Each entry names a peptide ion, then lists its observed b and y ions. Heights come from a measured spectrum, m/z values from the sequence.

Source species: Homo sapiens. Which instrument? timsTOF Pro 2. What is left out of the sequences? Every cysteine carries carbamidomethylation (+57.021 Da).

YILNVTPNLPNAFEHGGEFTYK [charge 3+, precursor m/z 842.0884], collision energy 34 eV
[277.155,999] (b2)
[310.176,340] (y2)
[390.239,505] (b3)
[469.722,516] (y8++)
[504.282,472] (b4)
[534.243,417] (y9++)
[558.292,560] (y4)
[603.350,417] (b5)
[704.398,538] (b6)
[744.356,307] (y6)
[748.844,516] (y13++)
[801.378,132] (y7)
[862.407,483] (y15++)
[910.934,692] (y16++)
[938.437,340] (y8)
[961.458,483] (y17++)
[1010.992,241] (y18++)
[1067.479,121] (y9)
[1068.013,395] (y19++)
[1124.555,252] (y20++)

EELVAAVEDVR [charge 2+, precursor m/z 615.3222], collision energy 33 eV
[259.092,743] (b2)
[274.187,297] (y2)
[372.177,710] (b3)
[389.214,210] (y3)
[471.245,240] (b4)
[518.257,608] (y4)
[542.282,342] (b5)
[613.319,49] (b6)
[617.325,285] (y5)
[688.362,654] (y6)
[759.400,999] (y7)
[858.468,319] (y8)
[971.552,98] (y9)

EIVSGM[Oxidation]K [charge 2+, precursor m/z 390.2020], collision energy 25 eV
[243.134,158] (b2)
[294.148,165] (y2)
[342.202,193] (b3)
[351.170,190] (y3)
[438.202,946] (y4)
[537.270,999] (y5)
[650.354,39] (y6)

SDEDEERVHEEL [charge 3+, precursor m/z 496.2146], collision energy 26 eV
[203.066,300] (b2)
[390.187,111] (y3)
[456.233,666] (y7++)
[520.754,588] (y8++)
[527.246,122] (y4)
[549.228,377] (b9++)
[578.267,766] (y9++)
[626.314,300] (y5)
[642.789,999] (y10++)
[700.302,733] (y11++)
[782.416,122] (y6)
[861.322,377] (b7)
[911.458,289] (y7)
[960.391,366] (b8)

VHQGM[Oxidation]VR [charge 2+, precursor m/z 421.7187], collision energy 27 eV
[237.135,124] (b2)
[274.187,679] (y2)
[365.193,679] (b3)
[478.244,443] (y4)
[569.250,463] (b5)
[606.303,999] (y5)

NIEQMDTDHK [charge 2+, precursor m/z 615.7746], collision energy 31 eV
[228.134,482] (b2)
[284.172,379] (y2)
[357.177,459] (b3)
[485.235,287] (b4)
[500.246,792] (y4)
[615.273,999] (y5)
[616.276,459] (b5)
[731.303,276] (b6)
[746.314,562] (y6)
[874.372,402] (y7)
[1003.415,448] (y8)

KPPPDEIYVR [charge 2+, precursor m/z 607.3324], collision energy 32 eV
[226.155,999] (b2)
[323.208,508] (b3)
[437.251,368] (y3)
[550.335,245] (y4)
[679.377,473] (y5)
[777.414,368] (b7)
[794.404,245] (y6)
[891.457,894] (y7)
[988.510,403] (y8)
[1085.563,824] (y9)

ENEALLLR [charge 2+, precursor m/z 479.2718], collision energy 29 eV
[244.093,126] (b2)
[288.203,116] (y2)
[373.135,142] (b3)
[401.287,999] (y3)
[514.371,699] (y4)
[557.257,65] (b5)
[585.408,689] (y5)
[714.451,498] (y6)
[828.494,132] (y7)